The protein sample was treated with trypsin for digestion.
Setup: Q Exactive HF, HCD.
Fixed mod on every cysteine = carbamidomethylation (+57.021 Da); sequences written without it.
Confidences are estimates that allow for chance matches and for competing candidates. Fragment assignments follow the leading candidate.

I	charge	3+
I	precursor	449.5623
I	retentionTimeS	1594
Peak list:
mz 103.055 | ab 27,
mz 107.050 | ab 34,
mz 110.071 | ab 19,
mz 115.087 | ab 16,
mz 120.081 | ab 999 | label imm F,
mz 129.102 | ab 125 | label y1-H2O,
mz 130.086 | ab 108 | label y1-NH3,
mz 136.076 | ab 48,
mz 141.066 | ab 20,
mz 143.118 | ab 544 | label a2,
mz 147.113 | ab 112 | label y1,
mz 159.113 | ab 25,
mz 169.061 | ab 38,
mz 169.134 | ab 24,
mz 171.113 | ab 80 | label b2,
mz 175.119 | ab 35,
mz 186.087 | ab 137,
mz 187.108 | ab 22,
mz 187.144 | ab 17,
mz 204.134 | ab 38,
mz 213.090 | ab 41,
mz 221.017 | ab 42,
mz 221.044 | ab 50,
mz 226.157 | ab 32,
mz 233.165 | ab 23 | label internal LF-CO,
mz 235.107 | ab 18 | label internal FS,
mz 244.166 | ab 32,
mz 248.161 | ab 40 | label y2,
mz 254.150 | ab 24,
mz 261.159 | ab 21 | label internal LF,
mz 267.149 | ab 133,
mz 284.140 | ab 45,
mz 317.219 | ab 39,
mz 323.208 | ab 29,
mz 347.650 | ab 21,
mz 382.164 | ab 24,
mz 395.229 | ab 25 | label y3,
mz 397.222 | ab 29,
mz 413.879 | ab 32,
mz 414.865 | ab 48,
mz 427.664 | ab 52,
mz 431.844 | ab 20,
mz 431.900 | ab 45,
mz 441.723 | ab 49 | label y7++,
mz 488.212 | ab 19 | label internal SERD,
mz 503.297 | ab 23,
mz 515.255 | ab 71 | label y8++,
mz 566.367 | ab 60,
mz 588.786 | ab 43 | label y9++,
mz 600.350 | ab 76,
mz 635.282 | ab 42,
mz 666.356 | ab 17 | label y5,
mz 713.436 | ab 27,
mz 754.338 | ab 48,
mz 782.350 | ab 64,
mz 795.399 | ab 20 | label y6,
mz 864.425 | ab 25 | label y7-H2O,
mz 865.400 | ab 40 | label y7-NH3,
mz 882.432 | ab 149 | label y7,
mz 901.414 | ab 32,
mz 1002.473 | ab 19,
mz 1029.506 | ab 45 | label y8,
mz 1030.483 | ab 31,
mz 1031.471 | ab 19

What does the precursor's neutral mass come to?
By the relation M = (m/z − 1.00728) × 3, M is 1345.665 Da.

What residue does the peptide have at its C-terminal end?
Lysine, i.e. K.

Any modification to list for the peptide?
No, none.

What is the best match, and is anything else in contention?
GLFFSERDFTK, 99%

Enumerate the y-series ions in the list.
y1, y2, y3, y5, y6, y7, y8 and y9.

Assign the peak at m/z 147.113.
The peak at m/z 147.113 is assigned to y1, which represents the last residue (K), charge 1+.

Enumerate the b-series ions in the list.
b2.

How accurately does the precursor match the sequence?
The expected m/z is 449.5628, making the error -1.2 ppm.